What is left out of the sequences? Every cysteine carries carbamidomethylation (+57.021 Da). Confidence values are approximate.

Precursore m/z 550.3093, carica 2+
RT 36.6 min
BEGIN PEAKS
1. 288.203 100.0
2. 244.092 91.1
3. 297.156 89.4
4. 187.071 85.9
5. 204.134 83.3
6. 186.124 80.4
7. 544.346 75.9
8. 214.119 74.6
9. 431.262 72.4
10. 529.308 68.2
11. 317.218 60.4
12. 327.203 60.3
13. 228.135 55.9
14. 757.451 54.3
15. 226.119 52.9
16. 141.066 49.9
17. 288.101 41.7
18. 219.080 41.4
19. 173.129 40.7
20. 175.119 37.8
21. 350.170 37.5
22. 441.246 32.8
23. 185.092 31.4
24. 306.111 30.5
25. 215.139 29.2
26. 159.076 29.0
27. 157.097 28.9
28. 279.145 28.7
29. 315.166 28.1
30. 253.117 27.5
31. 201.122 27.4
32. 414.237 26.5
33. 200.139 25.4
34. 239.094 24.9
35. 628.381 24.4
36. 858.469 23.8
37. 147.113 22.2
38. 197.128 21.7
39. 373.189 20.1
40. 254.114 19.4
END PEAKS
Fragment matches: b3 (244.092); b2 (187.071); y2 (204.134); y2-18 (186.124); y5 (544.346); y4 (431.262); y3 (317.218); int NVI (327.203); y7 (757.451); int NVIN (441.246); a2 (159.076); y4-17 (414.237); y1 (147.113)
Best match: ADGVNVINIGK (0.99)
Chemical formula: C47H82N14O16; Mass error: +0.7 ppm; Explained intensity: 42%; Bond coverage: 8 of 10; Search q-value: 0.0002; From protein: Small ribosomal subunit protein uS2 (RPS0, A0A175VMU3); Precursor neutral mass: 1098.604 Da; Order taken from the database: A1-D2, N5-V6

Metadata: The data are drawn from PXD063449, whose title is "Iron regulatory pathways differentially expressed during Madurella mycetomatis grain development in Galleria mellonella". Taxonomy: Madurella mycetomatis. The digest was prepared with trypsin. Spectra from Q Exactive, fragmentation method HCD.